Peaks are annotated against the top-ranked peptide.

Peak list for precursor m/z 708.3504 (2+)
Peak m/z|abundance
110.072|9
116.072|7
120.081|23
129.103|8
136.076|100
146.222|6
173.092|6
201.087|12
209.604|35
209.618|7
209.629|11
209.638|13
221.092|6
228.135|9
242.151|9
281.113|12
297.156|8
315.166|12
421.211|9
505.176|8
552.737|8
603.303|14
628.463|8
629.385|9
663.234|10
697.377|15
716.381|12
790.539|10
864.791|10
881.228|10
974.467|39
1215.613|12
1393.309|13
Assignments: y7 (974.467) | y4 (603.303) | y9 (1215.613) | b2 (201.087) | y5 (716.381) | a2 (173.092)
Match: AEIQEELNQRW [fairly high, 90%]
Mods: none; Formula: C61H94N18O21; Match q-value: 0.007; Organism: Homo sapiens; Neutral mass: 1414.686 Da

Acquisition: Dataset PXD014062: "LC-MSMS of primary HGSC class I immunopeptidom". Species: Homo sapiens. Sample details: material: ovarian tumor tissue; clinical group: high-grade serous ovarian carcinoma; extract: MHC class I immunoprecipitated peptides (W6/32). Prep note: protease digestion skipped. Instrument: Q Exactive HF.